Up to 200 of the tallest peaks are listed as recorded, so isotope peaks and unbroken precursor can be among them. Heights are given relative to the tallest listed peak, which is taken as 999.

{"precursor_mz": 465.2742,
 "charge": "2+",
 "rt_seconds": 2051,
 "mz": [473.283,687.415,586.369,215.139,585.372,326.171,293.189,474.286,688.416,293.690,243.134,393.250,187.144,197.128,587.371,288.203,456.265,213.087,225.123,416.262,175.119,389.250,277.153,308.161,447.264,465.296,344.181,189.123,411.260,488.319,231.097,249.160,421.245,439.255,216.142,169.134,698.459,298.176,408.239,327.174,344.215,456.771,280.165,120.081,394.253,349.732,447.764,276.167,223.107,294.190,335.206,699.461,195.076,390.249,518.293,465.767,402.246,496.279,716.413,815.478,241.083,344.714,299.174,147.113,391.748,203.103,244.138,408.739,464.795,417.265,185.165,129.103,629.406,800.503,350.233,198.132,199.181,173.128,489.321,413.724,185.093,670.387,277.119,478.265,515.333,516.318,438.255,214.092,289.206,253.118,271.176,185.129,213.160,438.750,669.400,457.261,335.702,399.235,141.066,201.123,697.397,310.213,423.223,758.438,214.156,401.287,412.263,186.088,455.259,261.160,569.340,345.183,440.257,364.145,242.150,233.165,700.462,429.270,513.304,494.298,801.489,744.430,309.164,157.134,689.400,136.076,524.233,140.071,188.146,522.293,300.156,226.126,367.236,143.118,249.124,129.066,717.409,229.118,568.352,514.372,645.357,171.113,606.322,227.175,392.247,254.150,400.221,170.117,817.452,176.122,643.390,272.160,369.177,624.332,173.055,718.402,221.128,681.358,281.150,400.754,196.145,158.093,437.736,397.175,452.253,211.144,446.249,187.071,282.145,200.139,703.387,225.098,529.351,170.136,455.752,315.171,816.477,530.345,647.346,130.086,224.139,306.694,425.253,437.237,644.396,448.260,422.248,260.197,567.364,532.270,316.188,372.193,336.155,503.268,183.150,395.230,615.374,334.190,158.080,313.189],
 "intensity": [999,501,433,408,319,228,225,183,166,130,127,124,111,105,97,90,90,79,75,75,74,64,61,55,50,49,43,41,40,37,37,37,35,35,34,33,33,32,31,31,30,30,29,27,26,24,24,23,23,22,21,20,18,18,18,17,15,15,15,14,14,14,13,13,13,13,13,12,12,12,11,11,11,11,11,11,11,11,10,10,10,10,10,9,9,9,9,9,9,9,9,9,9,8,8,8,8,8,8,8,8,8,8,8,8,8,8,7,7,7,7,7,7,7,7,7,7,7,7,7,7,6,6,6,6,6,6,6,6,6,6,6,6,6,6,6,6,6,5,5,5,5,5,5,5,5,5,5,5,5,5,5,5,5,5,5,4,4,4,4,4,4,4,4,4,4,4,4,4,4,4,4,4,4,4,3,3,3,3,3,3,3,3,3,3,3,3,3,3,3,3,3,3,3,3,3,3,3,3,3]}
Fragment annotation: 175.119 = y1 +R, 288.203 = y2 +I, 416.262 = y3 +Q, 473.283 = y4 +G, 586.369 = y5 +L, 687.415 = y6 +T, 344.215 = y6++, 800.503 = y7 +L, 400.754 = y7++, 243.134 = b2 +EL, 344.181 = b3 +T, 457.261 = b4 +L, 158.093 = y1-NH3, 271.176 = y2-NH3, 399.235 = y3-NH3, 569.340 = y5-NH3, 669.400 = y6-H2O, 670.387 = y6-NH3, 335.206 = y6-H2O++, 391.748 = y7-H2O++, 225.123 = b2-H2O, 326.171 = b3-H2O, 439.255 = b4-H2O, 496.279 = b5-H2O, 624.332 = b6-H2O, 215.139 = a2, 316.188 = a3, 429.270 = a4, 456.265 = prec-H2O++, 143.118 = internal LG-CO, 171.113 = internal LG, 186.088 = internal GQ, 214.156 = internal QI-CO, 242.150 = internal QI, 254.150 = internal TLG-H2O, 272.160 = internal TLG, 299.174 = internal LGQ, 400.221 = internal TLGQ, 176.122 = y1 isotope, 216.142 = a2 isotope, 226.126 = b2-H2O isotope, 244.138 = b2 isotope, 289.206 = y2 isotope, 327.174 = b3-H2O isotope, 344.714 = y6++ isotope, 345.183 = b3 isotope, 392.247 = y7-H2O++ isotope, 417.265 = y3 isotope, 440.257 = b4-H2O isotope, 474.286 = y4 isotope, 587.371 = y5 isotope, 688.416 = y6 isotope
Candidates:
- ELTLGQIR | 0.99
Modified residues: none; Theoretical neutral mass: 928.5342 Da; Precursor error: -0.4 ppm; Bond coverage: 7 of 7; Observed mass: 928.534 Da
Likely co-fragmented peptide: ETLPVLTR [z=2] - 231.097 = b2, 276.167 = y2, 389.250 = y3, 488.319 = y4, 585.372 = y5, 698.459 = y6

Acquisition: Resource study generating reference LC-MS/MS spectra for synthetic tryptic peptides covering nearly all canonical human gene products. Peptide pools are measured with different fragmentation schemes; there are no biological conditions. Fragmentation type: HCD. Source: synthetic peptides.